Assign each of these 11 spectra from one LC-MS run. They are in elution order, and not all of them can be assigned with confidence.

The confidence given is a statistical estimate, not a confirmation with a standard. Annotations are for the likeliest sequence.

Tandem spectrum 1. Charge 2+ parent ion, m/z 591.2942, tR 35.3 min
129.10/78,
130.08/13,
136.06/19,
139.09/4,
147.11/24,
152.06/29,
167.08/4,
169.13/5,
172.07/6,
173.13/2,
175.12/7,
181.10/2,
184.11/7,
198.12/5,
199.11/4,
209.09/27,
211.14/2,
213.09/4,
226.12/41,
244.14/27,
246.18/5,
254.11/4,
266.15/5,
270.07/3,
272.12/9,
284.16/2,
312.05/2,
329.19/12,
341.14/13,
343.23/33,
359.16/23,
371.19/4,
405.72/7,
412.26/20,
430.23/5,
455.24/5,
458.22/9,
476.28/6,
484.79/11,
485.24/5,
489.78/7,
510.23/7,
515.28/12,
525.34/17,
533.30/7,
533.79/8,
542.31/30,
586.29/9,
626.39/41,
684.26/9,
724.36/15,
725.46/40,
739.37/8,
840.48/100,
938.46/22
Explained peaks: 147.11 is y1 +K, 246.18 is y2 +V, 343.23 is y3 +P, 510.23 is y4 +S(+79.97), 724.36 is y6 +TL, 938.46 is y8 +DV, 359.16 is b3 +DKD, 458.22 is b4 +V, 129.10 is y1-H2O, 130.08 is y1-NH3, 412.26 is y4-H3PO4, 525.34 is y5-H3PO4, 626.39 is y6-H3PO4, 725.46 is y7-H3PO4, 840.48 is y8-H3PO4, 484.79 is y9-H3PO4(2+), 226.12 is b2-H2O, 341.14 is b3-H2O, 371.19 is b7-H3PO4(2+), 430.23 is a4, 542.31 is parent-H3PO4(2+)
Proposed peptide: DKDVTLS(+79.97)PVK
P(correct): 99%

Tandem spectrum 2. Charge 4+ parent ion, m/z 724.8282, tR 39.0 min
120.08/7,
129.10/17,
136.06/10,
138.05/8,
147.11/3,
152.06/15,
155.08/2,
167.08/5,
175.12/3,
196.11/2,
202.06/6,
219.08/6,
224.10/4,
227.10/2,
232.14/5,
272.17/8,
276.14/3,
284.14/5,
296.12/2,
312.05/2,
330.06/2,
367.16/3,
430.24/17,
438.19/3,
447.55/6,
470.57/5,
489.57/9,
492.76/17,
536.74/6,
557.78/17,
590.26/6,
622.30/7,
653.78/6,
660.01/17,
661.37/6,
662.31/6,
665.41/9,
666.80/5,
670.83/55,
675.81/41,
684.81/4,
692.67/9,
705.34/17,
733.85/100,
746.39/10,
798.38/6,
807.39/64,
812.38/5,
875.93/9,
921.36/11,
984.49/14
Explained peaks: 175.12 is y1 +R, 557.78 is y10(2+), 622.30 is y11(2+) +E, 670.83 is y12(2+) +P, 447.55 is y12(3+), 219.08 is b2 +AM(+15.99), 536.74 is b11(2+), 662.31 is y12-NH3(2+), 705.34 is y13-H3PO4(2+), 733.85 is y14-H3PO4(2+), 807.39 is y15-H3PO4(2+), 155.08 is b2-CH4SO, 227.10 is internal PE, 276.14 is internal M(+15.99)K, 438.19 is internal PPGGE, 120.08 is imm. F
Proposed peptide: AM(+15.99)KPPGGESSNLFGS(+79.97)PEEATPSSRPNR
P(correct): 90%

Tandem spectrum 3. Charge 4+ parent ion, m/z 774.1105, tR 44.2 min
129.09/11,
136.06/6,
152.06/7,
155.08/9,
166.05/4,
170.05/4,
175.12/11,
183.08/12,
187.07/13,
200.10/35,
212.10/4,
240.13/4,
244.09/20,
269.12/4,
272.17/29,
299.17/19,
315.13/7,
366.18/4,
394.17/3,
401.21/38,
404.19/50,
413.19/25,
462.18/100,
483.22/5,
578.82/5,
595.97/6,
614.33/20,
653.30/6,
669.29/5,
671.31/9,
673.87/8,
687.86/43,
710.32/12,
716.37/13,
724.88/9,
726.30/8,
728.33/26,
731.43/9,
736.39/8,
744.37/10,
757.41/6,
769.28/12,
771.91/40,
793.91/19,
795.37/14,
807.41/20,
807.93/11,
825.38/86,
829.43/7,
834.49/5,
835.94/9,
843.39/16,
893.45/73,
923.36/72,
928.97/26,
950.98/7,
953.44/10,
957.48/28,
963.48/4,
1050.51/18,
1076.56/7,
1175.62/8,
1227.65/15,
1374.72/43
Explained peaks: 175.12 is y1 +R, 401.21 is y3 +PE, 769.28 is y7, 923.36 is y9 +PG, 462.18 is y9(2+), 200.10 is b2 +AQ, 299.17 is b3 +V, 578.82 is b12(2+), 1227.65 is b13 +A, 614.33 is b13(2+), 1374.72 is b14 +F, 687.86 is b14(2+), 736.39 is b15(2+) +P, 771.91 is b16(2+) +A, 835.94 is b18(2+) +AG, 893.45 is b19(2+) +D, 595.97 is b19(3+), 928.97 is b20(2+) +A, 957.48 is b21(2+) +G, 1050.51 is b23(2+) +EG, 671.31 is y7-H3PO4, 728.33 is y8-H3PO4, 825.38 is y9-H3PO4, 413.19 is y9-H3PO4(2+), 953.44 is y11-H3PO4, 183.08 is b2-NH3, 155.08 is internal PG, 187.07 is internal DA, 212.10 is internal PGG, 240.13 is internal PAA, 244.09 is internal AGD, 269.12 is internal PGGG, 315.13 is internal AAGD, 483.22 is internal PAAGDA
Proposed peptide: AQVLATIHGHAGAFPAAGDAGEGAPGGGSS(+79.97)PER
P(correct): 80%
Competing matches: AQVLATIHGHAGAFPAAGDAGEGAPGGGS(+79.97)SPER, 20%

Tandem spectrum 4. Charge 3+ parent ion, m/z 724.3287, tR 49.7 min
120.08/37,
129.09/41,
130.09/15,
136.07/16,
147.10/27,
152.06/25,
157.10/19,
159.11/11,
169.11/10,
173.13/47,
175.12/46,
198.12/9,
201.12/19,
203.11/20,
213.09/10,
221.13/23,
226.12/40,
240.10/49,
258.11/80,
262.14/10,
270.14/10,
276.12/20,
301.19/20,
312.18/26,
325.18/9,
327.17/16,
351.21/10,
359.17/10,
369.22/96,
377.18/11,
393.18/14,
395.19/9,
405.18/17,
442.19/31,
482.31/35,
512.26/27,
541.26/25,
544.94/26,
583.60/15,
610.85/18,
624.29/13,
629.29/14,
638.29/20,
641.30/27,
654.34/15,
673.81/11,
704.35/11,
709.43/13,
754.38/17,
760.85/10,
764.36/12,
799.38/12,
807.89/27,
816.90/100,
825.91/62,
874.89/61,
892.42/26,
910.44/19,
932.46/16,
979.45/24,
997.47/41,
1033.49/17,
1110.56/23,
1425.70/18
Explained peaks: 175.12 is y1 +R, 312.18 is y2 +H, 512.26 is y4 +AE, 641.30 is y5 +E, 754.38 is y6 +L, 874.89 is y15(2+), 276.12 is b3 +SST, 910.44 is y8-H3PO4, 997.47 is y9-H3PO4, 1110.56 is y10-H3PO4, 1425.70 is y13-H3PO4, 825.91 is y15-H3PO4(2+), 258.11 is b3-H2O, 405.18 is b4-H2O, 327.17 is internal PQT, 442.19 is internal PQTD, 541.26 is internal PQTDV, 120.08 is imm. F
Proposed peptide: SSTFPQTDVLSS(+79.97)SLEAEHR
P(correct): 50%
Competing matches: SSTFPQTDVLSSS(+79.97)LEAEHR, 40%

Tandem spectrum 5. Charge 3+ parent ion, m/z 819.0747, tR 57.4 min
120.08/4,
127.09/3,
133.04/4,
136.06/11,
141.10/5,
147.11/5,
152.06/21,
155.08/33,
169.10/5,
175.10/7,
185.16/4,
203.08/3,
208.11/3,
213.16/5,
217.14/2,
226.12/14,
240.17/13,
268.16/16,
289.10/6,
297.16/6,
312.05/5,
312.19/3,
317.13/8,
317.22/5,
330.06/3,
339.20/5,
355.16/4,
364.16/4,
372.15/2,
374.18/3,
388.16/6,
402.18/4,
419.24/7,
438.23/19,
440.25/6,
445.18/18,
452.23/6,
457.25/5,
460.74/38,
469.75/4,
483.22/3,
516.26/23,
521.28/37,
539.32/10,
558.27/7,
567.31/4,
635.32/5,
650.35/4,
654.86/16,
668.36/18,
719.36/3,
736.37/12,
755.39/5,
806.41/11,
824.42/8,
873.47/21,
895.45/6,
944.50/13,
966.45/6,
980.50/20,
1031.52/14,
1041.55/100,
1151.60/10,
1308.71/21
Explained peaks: 147.11 is y1 +K, 317.22 is y3 +GL, 873.47 is y8, 944.50 is y9 +A, 1041.55 is y10 +P, 521.28 is y10(2+), 1308.71 is y13 +PGL, 654.86 is y13(2+), 312.19 is b3 +TPI, 440.25 is b4 +Q, 539.32 is b5 +V, 668.36 is b6 +E, 755.39 is b7 +S, 650.35 is b6-H2O, 824.42 is b8-H3PO4, 226.12 is internal PAG, 268.16 is internal PGL, 355.16 is internal PAGE, 483.22 is internal PAGEQ, 567.31 is internal PIQVE
Proposed peptide: TPIQVESS(+79.97)PQPGLPAGEQLEGLK
P(correct): 98%

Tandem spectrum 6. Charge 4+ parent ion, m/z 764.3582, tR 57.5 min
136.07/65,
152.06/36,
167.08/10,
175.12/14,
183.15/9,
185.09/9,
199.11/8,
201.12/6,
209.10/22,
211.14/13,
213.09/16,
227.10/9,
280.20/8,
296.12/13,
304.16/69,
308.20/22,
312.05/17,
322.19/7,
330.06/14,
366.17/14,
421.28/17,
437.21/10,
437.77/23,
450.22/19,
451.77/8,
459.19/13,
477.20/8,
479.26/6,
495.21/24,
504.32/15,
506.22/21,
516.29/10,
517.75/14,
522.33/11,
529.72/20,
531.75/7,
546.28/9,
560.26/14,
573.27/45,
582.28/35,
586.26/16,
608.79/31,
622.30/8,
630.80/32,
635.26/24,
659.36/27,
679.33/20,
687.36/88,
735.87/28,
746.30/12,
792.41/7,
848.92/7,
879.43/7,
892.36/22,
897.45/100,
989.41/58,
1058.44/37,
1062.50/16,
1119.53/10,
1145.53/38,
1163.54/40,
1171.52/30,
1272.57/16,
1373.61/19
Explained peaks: 175.12 is y1 +R, 304.16 is y2 +E, 506.22 is y4 +SD, 635.26 is y5 +E, 892.36 is y7 +EQ, 989.41 is y8 +P, 495.21 is y8(2+), 209.10 is b2 +AH, 322.19 is b3 +L, 437.21 is b4 +D, 687.36 is b6 +HI, 450.22 is b8(2+) +PD, 1062.50 is b9 +Y, 531.75 is b9(2+), 1163.54 is b10 +T, 582.28 is b10(2+), 630.80 is b11(2+) +P, 679.33 is b12(2+) +P, 735.87 is b13(2+) +L, 792.41 is b14(2+) +L, 746.30 is y6-NH3, 1058.44 is y9-H3PO4, 529.72 is y9-H3PO4(2+), 1171.52 is y10-H3PO4, 586.26 is y10-H3PO4(2+), 1272.57 is y11-H3PO4, 1373.61 is y12-H3PO4, 848.92 is y15-H3PO4(2+), 897.45 is y16-H3PO4(2+), 1145.53 is b10-H2O, 573.27 is b10-H2O(2+), 659.36 is a6, 183.15 is internal IP-CO, 185.09 is internal PD-CO, 199.11 is internal TP, 211.14 is internal IP, 213.09 is internal PD, 227.10 is internal PE, 308.20 is internal PPL, 366.17 is internal HLD, 421.28 is internal PPLL, 477.20 is internal PDYT, 479.26 is internal LDHI, 522.33 is internal PPLLT
Proposed peptide: AHLDHIPDYTPPLLTTIS(+79.97)PEQESDER
P(correct): 99%

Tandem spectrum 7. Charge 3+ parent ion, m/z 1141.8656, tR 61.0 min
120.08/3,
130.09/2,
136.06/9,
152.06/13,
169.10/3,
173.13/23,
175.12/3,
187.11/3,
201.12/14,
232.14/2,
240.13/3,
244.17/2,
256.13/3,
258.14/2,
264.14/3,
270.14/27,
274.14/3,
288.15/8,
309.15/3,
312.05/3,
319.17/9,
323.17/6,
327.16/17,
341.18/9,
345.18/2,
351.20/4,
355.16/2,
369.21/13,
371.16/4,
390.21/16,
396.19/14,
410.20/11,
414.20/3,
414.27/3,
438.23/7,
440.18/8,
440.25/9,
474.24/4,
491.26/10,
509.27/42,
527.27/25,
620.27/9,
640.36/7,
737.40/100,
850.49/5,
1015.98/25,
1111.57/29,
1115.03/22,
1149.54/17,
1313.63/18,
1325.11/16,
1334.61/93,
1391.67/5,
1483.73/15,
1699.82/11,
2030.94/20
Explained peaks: 175.12 is y1 +R, 232.14 is y2 +G, 319.17 is y3 +S, 390.21 is y4 +A, 527.27 is y5 +H, 264.14 is y5(2+), 640.36 is y6 +L, 737.40 is y7 +P, 369.21 is y7(2+), 850.49 is y8 +I, 1111.57 is y10 +TC(+57.02), 1313.63 is y12 +SD, 1483.73 is y14 +GL, 1699.82 is y16 +SE, 2030.94 is y19 +PSF, 1015.98 is y19(2+), 1115.03 is y21(2+) +PT, 201.12 is b2 +SI, 288.15 is b3 +S, 1149.54 is y22-H3PO4(2+), 1334.61 is y26-H3PO4(2+), 270.14 is b3-H2O, 173.13 is a2, 169.10 is internal PA, 187.11 is internal SV, 240.13 is internal VSA-H2O, 256.13 is internal PAS, 258.14 is internal VSA, 274.14 is internal SVS, 345.18 is internal SVSA, 371.16 is internal PASD, 120.08 is imm. F
Proposed peptide: SISVSALPASDS(+79.97)PTPSFSEGLSDTC(+57.02)IPLHASGR
P(correct): 95%

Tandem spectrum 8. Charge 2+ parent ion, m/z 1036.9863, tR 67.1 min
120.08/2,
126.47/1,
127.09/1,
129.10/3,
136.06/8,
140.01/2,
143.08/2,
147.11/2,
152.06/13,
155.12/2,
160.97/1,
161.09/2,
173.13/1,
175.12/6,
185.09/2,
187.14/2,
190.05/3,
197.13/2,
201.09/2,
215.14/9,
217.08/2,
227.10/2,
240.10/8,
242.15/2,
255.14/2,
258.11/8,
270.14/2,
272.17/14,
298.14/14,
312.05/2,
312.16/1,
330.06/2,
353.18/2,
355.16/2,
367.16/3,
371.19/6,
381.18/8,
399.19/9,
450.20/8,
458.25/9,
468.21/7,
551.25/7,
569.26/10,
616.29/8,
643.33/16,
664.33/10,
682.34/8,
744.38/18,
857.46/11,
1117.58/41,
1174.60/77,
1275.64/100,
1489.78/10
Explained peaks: 175.12 is y1 +R, 272.17 is y2 +P, 458.25 is y3 +W, 643.33 is y5 +GQ, 744.38 is y6 +T, 857.46 is y7 +L, 1117.58 is y9 +PY, 1174.60 is y10 +G, 1275.64 is y11 +T, 1489.78 is y13 +TI, 255.14 is y2-NH3, 258.11 is b3-H3PO4, 371.19 is b4-H3PO4, 161.09 is a2, 187.14 is internal TI-CO, 197.13 is internal TI-H2O, 215.14 is internal TI, 217.08 is internal DT
Proposed peptide: TSS(+79.97)LDTITGPYLTGQWPR
P(correct): 50%
Competing matches: TS(+79.97)SLDTITGPYLTGQWPR, 30%; T(+79.97)SSLDTITGPYLTGQWPR, 15%

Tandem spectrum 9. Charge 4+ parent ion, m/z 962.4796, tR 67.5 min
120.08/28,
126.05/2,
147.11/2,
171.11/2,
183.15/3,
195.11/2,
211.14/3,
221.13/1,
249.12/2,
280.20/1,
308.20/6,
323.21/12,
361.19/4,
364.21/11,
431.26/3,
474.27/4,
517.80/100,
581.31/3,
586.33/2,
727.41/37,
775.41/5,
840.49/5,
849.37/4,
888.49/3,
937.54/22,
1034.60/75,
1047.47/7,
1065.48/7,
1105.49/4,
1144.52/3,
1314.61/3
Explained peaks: 147.11 is y1 +K, 431.26 is y4 +GNL, 727.41 is y8, 364.21 is y8(2+), 840.49 is y9 +L, 937.54 is y10 +P, 1034.60 is y11 +P, 517.80 is y11(2+), 249.12 is b2 +FT, 1065.48 is b10, 849.37 is b8-H2O, 1047.47 is b10-H2O, 1144.52 is b11-H2O, 221.13 is a2, 171.11 is internal LG, 183.15 is internal PL-CO, 195.11 is internal PP, 211.14 is internal PL, 308.20 is internal PPL, 323.21 is internal PPK, 120.08 is imm. F
Proposed peptide: FTSSQTQSPTPPKPPS(+79.97)PSFELGLSSFPPLPGAAGNLK
P(correct): 25%
Competing matches: FTSSQTQS(+79.97)PTPPKPPSPSFELGLSSFPPLPGAAGNLK, 10%; FTSSQTQSPTPPKPPSPSFELGLS(+79.97)SFPPLPGAAGNLK, 5%; FTSSQTQSPTPPKPPSPS(+79.97)FELGLSSFPPLPGAAGNLK, 5%; another sequence or form, 55%

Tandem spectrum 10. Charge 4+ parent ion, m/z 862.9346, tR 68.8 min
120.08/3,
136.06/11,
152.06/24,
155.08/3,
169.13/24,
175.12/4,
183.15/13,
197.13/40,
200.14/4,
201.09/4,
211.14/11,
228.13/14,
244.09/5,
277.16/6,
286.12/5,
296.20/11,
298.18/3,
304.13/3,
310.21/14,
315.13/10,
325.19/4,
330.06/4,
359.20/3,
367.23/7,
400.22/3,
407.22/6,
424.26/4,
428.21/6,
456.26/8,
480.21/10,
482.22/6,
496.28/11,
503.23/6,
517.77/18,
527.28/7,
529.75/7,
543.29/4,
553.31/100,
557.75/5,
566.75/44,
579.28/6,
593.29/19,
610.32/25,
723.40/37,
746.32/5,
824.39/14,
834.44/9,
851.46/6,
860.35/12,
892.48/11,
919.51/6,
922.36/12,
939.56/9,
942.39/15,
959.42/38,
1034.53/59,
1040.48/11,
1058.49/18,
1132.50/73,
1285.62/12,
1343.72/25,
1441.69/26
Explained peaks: 175.12 is y1 +R, 359.20 is y3 +PS, 456.26 is y4 +P, 553.31 is y5 +P, 277.16 is y5(2+), 922.36 is y8 +SDS(+79.97), 1132.50 is y10 +PL, 566.75 is y10(2+), 1441.69 is y13 +PVI, 304.13 is b3 +ATM, 503.23 is b5 +AQ, 746.32 is b7 +NE, 860.35 is b8 +N, 959.42 is b9 +V, 1058.49 is b10 +V, 1285.62 is b12 +VQ, 824.39 is y8-H3PO4, 1034.53 is y10-H3PO4, 517.77 is y10-H3PO4(2+), 557.75 is y10-H2O(2+), 1343.72 is y13-H3PO4, 155.08 is b2-H2O, 286.12 is b3-H2O, 942.39 is b9-NH3, 1040.48 is b10-H2O, 169.13 is internal PV-CO, 183.15 is internal IP-CO, 197.13 is internal PV, 200.14 is internal VQ-CO, 201.09 is internal AE, 211.14 is internal IP, 228.13 is internal VQ, 244.09 is internal NE, 296.20 is internal PVV, 298.18 is internal PLS, 310.21 is internal IPV, 315.13 is internal AEN, 325.19 is internal VQP, 367.23 is internal PVVA, 424.26 is internal VVQP, 428.21 is internal AENI, 496.28 is internal PVVAE, 610.32 is internal PVVAEN
Proposed peptide: ATMAQNENVVVQPVVAENIPVIPLSDS(+79.97)PPPSR
P(correct): 55%
Competing matches: ATMAQNENVVVQPVVAENIPVIPLS(+79.97)DSPPPSR, 35%

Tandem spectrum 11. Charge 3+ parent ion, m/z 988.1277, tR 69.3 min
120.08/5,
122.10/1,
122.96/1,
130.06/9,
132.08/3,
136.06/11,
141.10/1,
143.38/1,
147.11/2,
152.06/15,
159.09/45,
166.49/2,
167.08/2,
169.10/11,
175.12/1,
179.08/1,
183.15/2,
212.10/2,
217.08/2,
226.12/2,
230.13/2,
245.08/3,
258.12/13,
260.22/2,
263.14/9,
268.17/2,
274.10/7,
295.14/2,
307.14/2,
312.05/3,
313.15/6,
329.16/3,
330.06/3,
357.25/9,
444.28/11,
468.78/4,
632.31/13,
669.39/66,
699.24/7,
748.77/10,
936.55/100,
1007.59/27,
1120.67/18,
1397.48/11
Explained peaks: 147.11 is y1 +K, 357.25 is y3 +PL, 444.28 is y4 +S, 669.39 is y6 +PQ, 936.55 is y9 +PAV, 468.78 is y9(2+), 1007.59 is y10 +A, 1120.67 is y11 +L, 274.10 is b3 +SGE, 1397.48 is b13-H2O, 141.10 is internal AP-CO, 169.10 is internal AP, 217.08 is internal ES, 226.12 is internal PQ, 230.13 is internal AW-CO, 258.12 is internal AW, 268.17 is internal PAV, 295.14 is internal PQS-H2O, 313.15 is internal PQS, 159.09 is imm. W
Proposed peptide: SGEVDATS(+79.97)DQEESVAWALAPAVPQSPLK
P(correct): 35%
Competing matches: SGEVDAT(+79.97)SDQEESVAWALAPAVPQSPLK, 25%; SGEVDATSDQEES(+79.97)VAWALAPAVPQSPLK, 25%; another sequence or form, 15%

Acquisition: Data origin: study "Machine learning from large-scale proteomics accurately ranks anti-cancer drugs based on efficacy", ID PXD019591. The sample is from Homo sapiens. Sample conditions: material: cancer cell line. The protease here was trypsin. Spectra were acquired on Q Exactive Plus.